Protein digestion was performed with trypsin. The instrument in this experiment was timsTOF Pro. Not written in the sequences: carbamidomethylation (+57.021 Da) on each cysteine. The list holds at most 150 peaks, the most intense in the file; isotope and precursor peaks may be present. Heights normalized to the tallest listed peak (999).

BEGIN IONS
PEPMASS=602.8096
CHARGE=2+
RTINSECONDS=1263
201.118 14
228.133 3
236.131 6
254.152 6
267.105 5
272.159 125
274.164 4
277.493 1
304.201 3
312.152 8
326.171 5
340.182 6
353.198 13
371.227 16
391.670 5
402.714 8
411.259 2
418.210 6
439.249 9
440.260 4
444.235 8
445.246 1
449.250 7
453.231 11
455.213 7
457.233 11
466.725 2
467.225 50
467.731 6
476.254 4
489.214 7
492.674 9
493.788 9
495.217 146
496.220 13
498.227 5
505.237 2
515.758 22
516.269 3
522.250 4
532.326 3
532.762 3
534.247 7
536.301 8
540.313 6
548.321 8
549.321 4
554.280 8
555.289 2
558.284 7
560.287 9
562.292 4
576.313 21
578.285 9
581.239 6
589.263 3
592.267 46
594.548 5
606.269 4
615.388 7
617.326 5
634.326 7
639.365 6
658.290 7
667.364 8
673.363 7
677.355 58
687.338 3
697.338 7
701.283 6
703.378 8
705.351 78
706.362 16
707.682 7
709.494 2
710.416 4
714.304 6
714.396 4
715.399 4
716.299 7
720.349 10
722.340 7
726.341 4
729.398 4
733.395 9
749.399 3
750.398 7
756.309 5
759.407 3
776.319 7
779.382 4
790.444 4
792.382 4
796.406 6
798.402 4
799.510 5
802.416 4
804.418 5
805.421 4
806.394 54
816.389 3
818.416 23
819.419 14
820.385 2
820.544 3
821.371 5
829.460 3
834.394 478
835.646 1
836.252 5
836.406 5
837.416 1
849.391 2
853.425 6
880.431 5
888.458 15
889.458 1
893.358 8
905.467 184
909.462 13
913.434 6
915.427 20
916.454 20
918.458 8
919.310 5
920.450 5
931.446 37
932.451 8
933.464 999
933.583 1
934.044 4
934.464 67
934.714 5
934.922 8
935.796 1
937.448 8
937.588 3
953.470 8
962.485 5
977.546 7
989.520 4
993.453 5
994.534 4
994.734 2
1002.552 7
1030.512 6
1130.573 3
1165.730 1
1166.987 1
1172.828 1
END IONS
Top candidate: DLEHPIEVPVG [0.99]
Elemental formula: C54H85N13O18
Explained intensity: 75%
Bond coverage: 6 of 10
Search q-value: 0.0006
Residues whose order the peaks leave open: D1-H4, V10-G11
Assigned peaks:
- y3, 272.159
- y4, 371.227
- b4, 495.217
- b5, 592.267
- b6, 705.351
- b7, 834.394
- b8, 933.464
- b9, 1030.512
- b9++, 515.758
- y8-H2O, 829.460
- b6-H2O, 687.338
- b7-H2O, 816.389
- a4, 467.225
- a6, 677.355
- a7, 806.394
- a8, 905.467
- internal-EH, 267.105
- internal-EVP, 326.171
- internal-PIE, 340.182
- internal-PIEV, 439.249
- internal-PIEVP, 536.301
- b4 iso1, 496.220
- b8 iso1, 934.464